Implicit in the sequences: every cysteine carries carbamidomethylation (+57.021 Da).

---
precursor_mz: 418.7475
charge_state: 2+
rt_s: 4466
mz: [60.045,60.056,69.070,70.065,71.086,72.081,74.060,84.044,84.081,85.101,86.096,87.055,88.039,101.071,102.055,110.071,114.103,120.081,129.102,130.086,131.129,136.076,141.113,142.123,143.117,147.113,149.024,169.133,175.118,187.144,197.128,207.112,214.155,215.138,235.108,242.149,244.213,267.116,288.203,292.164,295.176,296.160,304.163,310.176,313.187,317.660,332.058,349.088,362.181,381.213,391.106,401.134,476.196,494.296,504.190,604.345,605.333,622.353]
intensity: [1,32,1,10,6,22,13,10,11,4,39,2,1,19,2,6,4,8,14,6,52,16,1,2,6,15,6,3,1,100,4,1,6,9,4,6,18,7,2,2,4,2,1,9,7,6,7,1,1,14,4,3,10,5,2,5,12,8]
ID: TIQIAYK, 99%
Modified residues: none
Elemental formula: C39H65N9O11
Stretches of unproven order: T1-I2
Fragment matches:
a2	187.144
L/I immonium	86.096
Q immonium	101.071
Y immonium	136.076
y1	147.113
y1-18	129.102
y3	381.213
a1	74.060
y5-17	605.333
K-17 immonium	84.081
Q-17 immonium	84.044
b2	215.138
y2	310.176
y5	622.353
internal-QIA	313.187
internal-IQ	242.149
internal-IQ-28	214.155
y1-17	130.086
y4	494.296
b2-18	197.128
internal-AY	235.108
y2-18	292.164
internal-AY-28	207.112

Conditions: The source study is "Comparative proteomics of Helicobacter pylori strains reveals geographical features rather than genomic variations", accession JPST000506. Conditions of this sample: organism: Helicobacter pylori. Peptides were produced with trypsin as the protease.